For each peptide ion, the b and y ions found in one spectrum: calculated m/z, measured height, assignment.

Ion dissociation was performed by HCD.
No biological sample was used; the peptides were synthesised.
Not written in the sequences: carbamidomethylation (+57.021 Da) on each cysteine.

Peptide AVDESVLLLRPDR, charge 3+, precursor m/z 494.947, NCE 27
(171.113 9) = b2+
(175.119 4) = y1+
(286.140 2) = b3+
(441.780 2) = y7++
(491.314 2) = y8++
(534.830 11) = y9++
(599.351 13) = y10++
(656.865 100) = y11++
(706.399 3) = y12++

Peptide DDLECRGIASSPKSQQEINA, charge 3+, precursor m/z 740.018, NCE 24
(204.098 96) = y2+
(231.061 8) = b2+
(317.182 12) = y3+
(344.145 4) = b3+
(473.188 8) = b4+
(480.216 8) = b8++
(515.735 16) = b9++
(559.251 4) = b10++
(602.767 8) = b11++
(715.341 4) = b13++
(822.886 16) = b15++
(846.341 4) = b7+
(873.434 8) = y16++
(886.915 36) = b16++
(937.955 8) = y17++
(951.437 100) = b17++
(959.425 24) = b8+
(994.497 8) = y18++
(1007.979 44) = b18++
(1014.521 8) = y9+
(1030.462 24) = b9+
(1117.494 12) = b10+
(1204.526 20) = b11+

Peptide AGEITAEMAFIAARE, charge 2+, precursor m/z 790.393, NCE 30
(129.066 24) = b2+
(148.060 3) = y1+
(258.108 100) = b3+
(304.162 10) = y2+
(371.193 15) = b4+
(375.199 17) = y3+
(446.236 44) = y4+
(472.240 13) = b5+
(543.277 7) = b6+
(559.320 26) = y5+
(672.320 7) = b7+
(706.388 43) = y6+
(777.425 53) = y7+
(803.360 5) = b8+
(874.398 5) = b9+
(908.466 59) = y8+
(1021.466 3) = b10+
(1037.508 65) = y9+
(1108.546 68) = y10+
(1209.593 99) = y11+
(1322.677 10) = y12+